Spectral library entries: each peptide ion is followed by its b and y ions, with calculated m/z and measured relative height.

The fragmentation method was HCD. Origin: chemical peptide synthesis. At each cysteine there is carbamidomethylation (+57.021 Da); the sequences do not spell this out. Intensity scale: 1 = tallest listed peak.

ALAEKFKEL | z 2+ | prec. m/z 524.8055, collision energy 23
132.102/0.07 y1
185.128/0.65 b2
256.166/0.19 b3
261.145/0.11 y2
385.208/0.14 b4
389.239/0.09 y3
394.737/0.02 b7^2+
397.226/0.03 y6^2+
432.745/0.82 y7^2+
459.258/0.73 b8^2+
489.287/0.35 y8^2+
513.303/0.07 b5
536.308/0.18 y4
660.372/0.14 b6
664.403/0.21 y5
788.466/0.26 b7
793.445/0.28 y6
864.483/1.00 y7
917.509/0.07 b8
977.567/0.02 y8

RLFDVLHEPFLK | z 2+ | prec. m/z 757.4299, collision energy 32
147.113/0.18 y1
260.197/0.31 y2
407.265/0.12 y3
417.261/0.03 b3
441.253/0.33 b7^2+
442.255/0.03 y7^2+
504.318/1.00 y4
505.775/0.84 b8^2+
532.288/0.54 b4
554.301/0.55 b9^2+
627.835/0.64 b10^2+
631.356/0.13 b5
633.361/0.09 y5
684.377/0.17 b11^2+
744.440/0.36 b6
770.420/0.07 y6
881.499/0.37 b7
883.504/0.06 y7
1010.542/0.94 b8
1254.663/0.06 b10
1367.747/0.03 b11

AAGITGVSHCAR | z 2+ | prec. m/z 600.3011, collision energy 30
143.081/0.07 b2
175.119/0.05 y1
200.103/0.24 b3
246.156/0.02 y2
313.187/0.09 b4
393.687/0.07 y7^2+
406.187/0.08 y3
414.235/0.06 b5
444.211/0.31 y8^2+
471.256/0.02 b6
500.753/0.07 y9^2+
529.264/0.30 y10^2+
543.246/0.11 y4
564.783/0.12 y11^2+
570.325/0.02 b7
630.278/0.38 y5
729.346/0.12 y6
786.368/0.51 y7
794.416/0.01 b9
887.415/1.00 y8
1000.499/0.03 y9
1025.483/0.01 b11
1057.521/0.09 y10

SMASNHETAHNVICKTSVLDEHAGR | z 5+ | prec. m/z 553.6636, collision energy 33
175.119/0.55 y1
219.080/0.70 b2
220.622/0.38 y4^2+
232.140/0.43 y2
285.143/0.70 y5^2+
290.117/0.19 b3
303.178/0.95 y3
399.199/0.74 y7^2+
440.236/0.51 y4
448.733/0.30 y8^2+
492.249/0.65 y9^2+
542.773/0.45 y10^2+
569.279/0.86 y5
590.744/0.41 b11^2+
606.820/0.25 y11^2+
640.278/0.34 b12^2+
684.306/0.99 y6
686.836/0.67 y12^2+
743.378/0.69 y13^2+
797.390/1.00 y7
983.490/0.39 y9
1084.538/0.48 y10

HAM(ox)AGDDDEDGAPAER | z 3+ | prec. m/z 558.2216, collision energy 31
175.119/0.07 y1
209.103/0.03 b2
236.629/0.41 y4^2+
242.602/0.02 b5^2+
304.162/0.01 y2
356.139/0.08 b3
357.629/0.03 b7^2+
375.199/0.06 y3
415.143/0.03 b8^2+
427.176/0.10 b4
472.251/1.00 y4
479.664/0.04 b9^2+
484.197/0.11 b5
537.177/0.02 b10^2+
543.289/0.08 y5
565.688/0.03 b11^2+
599.224/0.13 b6
600.310/0.36 y6
714.251/0.14 b7
715.337/0.26 y7
829.278/0.27 b8
844.380/0.03 y8
958.321/0.06 b9
1130.369/0.06 b11
1201.406/0.03 b12

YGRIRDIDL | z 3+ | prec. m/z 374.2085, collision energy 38
132.102/0.20 y1
221.092/0.02 b2
247.129/0.02 y2
323.693/0.16 b5^2+
377.193/0.06 b3
381.206/1.00 b6^2+
437.748/0.04 b7^2+
450.767/0.01 y7^2+
479.277/0.02 y8^2+
490.277/0.02 b4
495.262/0.10 b8^2+
631.341/0.01 y5
646.378/0.01 b5
761.405/0.01 b6
874.489/0.01 b7

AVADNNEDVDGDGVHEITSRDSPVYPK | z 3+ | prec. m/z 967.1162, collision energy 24
147.113/0.03 y1
171.113/0.60 b2
242.150/0.16 b3
244.166/0.59 y2
357.177/0.16 b4
407.229/0.16 y3
471.220/0.11 b5
524.775/0.04 y9^2+
575.299/0.11 y10^2+
585.263/0.11 b6
603.350/0.05 y5
631.841/0.09 y11^2+
690.382/0.18 y6
696.362/0.14 y12^2+
714.305/0.13 b7
764.891/0.24 y13^2+
805.409/0.03 y7
829.332/0.13 b8
842.936/0.48 y15^2+
900.450/0.08 y16^2+
928.401/0.15 b9
928.961/0.89 y17^2+
986.474/1.00 y18^2+
1036.008/0.50 y19^2+
1043.428/0.12 b10
1093.522/0.96 y20^2+
1105.483/0.07 b21^2+
1158.043/0.50 y21^2+
1197.526/0.02 b23^2+
1215.064/0.42 y22^2+
1247.060/0.11 b24^2+
1262.674/0.02 y11
1272.086/0.38 y23^2+
1328.592/0.27 b25^2+
1329.599/0.59 y24^2+
1365.118/0.51 y25^2+
1371.566/0.02 b14
1391.717/0.02 y12
1508.625/0.03 b15
1684.865/0.02 y15

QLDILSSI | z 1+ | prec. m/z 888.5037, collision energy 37
132.102/0.03 y1
219.134/0.10 y2
242.150/0.54 b2
357.177/1.00 b3
470.261/0.15 b4

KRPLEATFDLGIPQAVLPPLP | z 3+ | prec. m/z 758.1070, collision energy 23
116.071/0.58 y1
229.155/0.01 y2
326.207/0.02 y3
423.260/0.33 y4
529.785/0.01 b9^2+
536.344/0.02 y5
586.327/0.02 b10^2+
614.838/0.05 b11^2+
671.380/0.18 b12^2+
719.906/0.01 b13^2+
819.454/0.06 b15^2+
868.988/0.24 b16^2+
925.530/1.00 b17^2+
931.561/0.05 y9
974.057/0.05 b18^2+
1022.583/0.05 b19^2+
1058.563/0.02 b9
1079.125/0.86 b20^2+
1341.753/0.04 b12

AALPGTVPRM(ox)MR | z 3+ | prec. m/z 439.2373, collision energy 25
143.081/0.06 b2
175.119/0.01 y1
256.166/0.05 b3
353.218/0.01 b4
353.678/0.01 y5^2+
403.212/0.01 y6^2+
432.259/0.02 b9^2+
453.736/0.01 y7^2+
482.247/0.10 y8^2+
530.773/1.00 y9^2+
587.315/0.10 y10^2+
622.834/0.02 y11^2+

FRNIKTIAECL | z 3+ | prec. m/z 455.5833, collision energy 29
132.102/1.00 y1
292.133/0.16 y2
380.727/0.05 b6^2+
418.220/0.03 b3
437.269/0.10 b7^2+
472.787/0.17 b8^2+
531.304/0.20 b4
537.309/0.24 b9^2+
659.399/0.09 b5
760.446/0.04 b6
944.568/0.03 b8

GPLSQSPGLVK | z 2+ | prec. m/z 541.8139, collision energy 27
147.113/0.26 y1
155.081/0.68 b2
246.181/0.10 y2
268.166/0.32 b3
355.198/0.19 b4
483.256/0.08 b5
600.372/0.50 y6
728.430/0.38 y7
815.462/1.00 y8
837.446/0.06 b9
928.546/0.37 y9
936.515/0.08 b10

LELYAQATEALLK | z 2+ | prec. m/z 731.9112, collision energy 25
147.113/0.07 y1
243.134/1.00 b2
260.197/0.09 y2
356.218/0.54 b3
373.281/0.05 y3
437.256/0.01 y8^2+
444.318/0.06 y4
472.774/0.02 y9^2+
519.281/0.10 b4
554.306/0.05 y10^2+
573.361/0.05 y5
590.318/0.08 b5
610.848/0.24 y11^2+
674.408/0.16 y6
675.369/0.01 y12^2+
718.377/0.04 b6
745.445/0.25 y7
789.414/0.03 b7
873.504/0.27 y8
890.462/0.01 b8
944.541/0.48 y9
1019.504/0.01 b9
1090.542/0.02 b10
1107.604/0.33 y10
1203.626/0.01 b11
1220.688/0.19 y11
1316.710/0.01 b12
1349.731/0.01 y12

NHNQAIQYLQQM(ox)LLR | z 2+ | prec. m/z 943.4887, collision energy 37
175.119/0.15 y1
252.109/1.00 b2
288.203/0.05 y2
366.152/0.21 b3
401.287/0.06 y3
494.211/0.18 b4
548.323/0.02 y4
565.248/0.21 b5
676.381/0.03 y5
678.332/0.09 b6
804.440/0.04 y6
806.390/0.04 b7
886.467/0.01 y14^2+
917.524/0.06 y7
969.454/0.03 b8
1080.587/0.08 y8
1082.538/0.01 b9
1208.646/0.10 y9
1321.730/0.05 y10
1392.767/0.04 y11